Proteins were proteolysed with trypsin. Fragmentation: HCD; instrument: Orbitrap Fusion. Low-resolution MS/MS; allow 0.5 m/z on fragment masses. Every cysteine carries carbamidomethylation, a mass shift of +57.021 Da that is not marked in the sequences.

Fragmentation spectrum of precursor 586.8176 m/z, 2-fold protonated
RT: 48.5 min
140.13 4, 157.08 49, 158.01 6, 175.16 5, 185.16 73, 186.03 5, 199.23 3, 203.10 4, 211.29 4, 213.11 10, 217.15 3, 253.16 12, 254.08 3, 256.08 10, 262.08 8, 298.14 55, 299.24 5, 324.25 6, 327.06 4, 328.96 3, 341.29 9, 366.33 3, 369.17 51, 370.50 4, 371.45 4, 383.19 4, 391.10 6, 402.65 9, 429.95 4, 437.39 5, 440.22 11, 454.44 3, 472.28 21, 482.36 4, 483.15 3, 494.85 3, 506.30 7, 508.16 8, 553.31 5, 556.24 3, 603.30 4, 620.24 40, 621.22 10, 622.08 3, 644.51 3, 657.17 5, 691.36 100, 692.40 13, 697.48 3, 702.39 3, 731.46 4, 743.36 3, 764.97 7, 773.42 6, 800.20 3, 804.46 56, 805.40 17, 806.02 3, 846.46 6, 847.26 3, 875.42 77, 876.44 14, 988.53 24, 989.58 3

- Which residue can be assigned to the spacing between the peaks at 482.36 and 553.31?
  With a residue mass of 71.04, alanine (A) matches the gap of 70.95.

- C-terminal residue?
  Arginine, R.

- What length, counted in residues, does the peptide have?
  It contains 11 residues.

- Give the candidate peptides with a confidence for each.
  ALLAIANDESR
Match confidence: 0.99
Alternative assignments: n/a

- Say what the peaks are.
  157.08 → a2 or y1-H2O
175.16 → y1
185.16 → b2
262.08 → y2
298.14 → b3
341.29 → a4
369.17 → b4
391.10 → y3
402.65 → y7^2
482.36 → b5
506.30 → y4
553.31 → b6
603.30 → y5-NH3
620.24 → y5
621.22 → y5 iso1
691.36 → y6
692.40 → y6 iso1
804.46 → y7
805.40 → y7 iso1
875.42 → y8
876.44 → y8 iso1
988.53 → y9
989.58 → y9 iso1

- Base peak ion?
  The ion at m/z 691.36 is y6, corresponding to the last 6 residues (ANDESR), charge 1+.

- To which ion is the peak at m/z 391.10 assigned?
  The m/z 391.10 peak is y3, meaning the last 3 residues (ESR), charge 1+.

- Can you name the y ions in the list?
  y1, y2, y3, y4, y5, y6, y7, y8 and y9.